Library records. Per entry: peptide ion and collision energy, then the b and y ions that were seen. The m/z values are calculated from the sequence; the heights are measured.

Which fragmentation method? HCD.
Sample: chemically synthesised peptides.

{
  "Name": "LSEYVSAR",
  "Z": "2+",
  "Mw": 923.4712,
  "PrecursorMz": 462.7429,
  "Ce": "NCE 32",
  "mz": [175.119, 201.123, 216.632, 246.156, 330.166, 333.188, 432.257, 595.320, 724.362, 811.394],
  "intensity": [16, 18, 1, 5, 4, 35, 38, 70, 72, 100],
  "ann": ["y1", "b2", "y4++", "y2", "b3", "y3", "y4", "y5", "y6", "y7"]
}

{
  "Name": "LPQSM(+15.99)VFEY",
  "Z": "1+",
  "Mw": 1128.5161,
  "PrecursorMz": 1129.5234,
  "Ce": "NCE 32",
  "mz": [211.144, 311.124, 339.203, 426.235, 458.192, 573.270, 672.339, 819.407, 948.450, 1016.439],
  "intensity": [26, 7, 40, 51, 9, 100, 61, 16, 12, 16],
  "ann": ["b2", "y2", "b3", "b4", "y3", "b5", "b6", "b7", "b8", "y8"]
}

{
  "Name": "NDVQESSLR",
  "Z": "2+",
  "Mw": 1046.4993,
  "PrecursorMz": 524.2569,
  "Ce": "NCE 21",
  "mz": [175.119, 230.077, 288.203, 329.146, 360.188, 375.235, 409.722, 457.204, 462.267, 467.235, 586.247, 591.310, 673.279, 719.368, 818.437, 933.464],
  "intensity": [3, 48, 2, 57, 3, 8, 15, 9, 22, 3, 8, 42, 2, 100, 43, 3],
  "ann": ["y1", "b2", "y2", "b3", "y6++", "y3", "y7++", "b4", "y4", "y8++", "b5", "y5", "b6", "y6", "y7", "y8"]
}

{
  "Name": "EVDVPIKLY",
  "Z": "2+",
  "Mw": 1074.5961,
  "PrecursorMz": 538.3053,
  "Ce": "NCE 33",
  "mz": [182.081, 229.118, 295.165, 317.202, 344.145, 423.260, 536.344, 633.397, 732.465, 847.492, 894.529],
  "intensity": [16, 12, 7, 20, 29, 40, 5, 100, 8, 15, 4],
  "ann": ["y1", "b2", "y2", "y5++", "b3", "y3", "y4", "y5", "y6", "y7", "b8"]
}

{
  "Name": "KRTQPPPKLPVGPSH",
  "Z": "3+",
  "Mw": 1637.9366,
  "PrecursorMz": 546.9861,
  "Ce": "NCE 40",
  "mz": [156.077, 243.109, 257.658, 285.203, 297.156, 306.185, 340.162, 353.698, 354.711, 386.251, 397.183, 403.238, 467.285, 496.251, 514.310, 523.827, 572.353, 593.304, 611.362, 650.398, 706.388, 708.415, 805.468, 834.483, 931.536, 933.563, 1046.647],
  "intensity": [100, 15, 2, 4, 24, 69, 28, 2, 60, 3, 85, 10, 19, 21, 35, 28, 3, 67, 33, 3, 9, 11, 4, 3, 6, 17, 6],
  "ann": ["y1", "y2", "b4++", "b2", "y6++", "b5++", "y3", "y7++", "b6++", "b3", "y4", "b7++", "b8++", "y5", "b4", "b9++", "b10++", "y6", "b5", "b12++", "y7", "b6", "b7", "y8", "y9", "b8", "b9"]
}

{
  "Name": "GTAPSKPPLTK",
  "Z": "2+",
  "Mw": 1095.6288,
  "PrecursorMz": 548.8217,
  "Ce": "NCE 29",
  "mz": [147.113, 159.076, 248.160, 434.269, 458.297, 469.787, 520.311, 542.293, 555.350, 683.445, 770.477, 849.483, 867.530, 938.567, 950.531],
  "intensity": [6, 5, 8, 100, 2, 35, 2, 1, 26, 5, 9, 6, 40, 5, 3],
  "ann": ["y1", "b2", "y2", "y8++", "y4", "y9++", "y10++", "b6", "y5", "y6", "y7", "b9", "y8", "y9", "b10"]
}

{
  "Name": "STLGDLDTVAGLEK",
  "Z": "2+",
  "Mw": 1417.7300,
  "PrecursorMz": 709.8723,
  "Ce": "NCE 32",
  "mz": [147.113, 189.087, 276.155, 302.171, 359.193, 389.239, 446.261, 474.219, 517.298, 587.304, 615.832, 616.366, 702.330, 717.414, 832.441, 945.525, 1060.552, 1117.573, 1230.658],
  "intensity": [8, 40, 13, 2, 6, 7, 37, 8, 49, 2, 3, 18, 1, 35, 60, 38, 28, 100, 24],
  "ann": ["y1", "b2", "y2", "b3", "b4", "y3", "y4", "b5", "y5", "b6", "y12++", "y6", "b7", "y7", "y8", "y9", "y10", "y11", "y12"]
}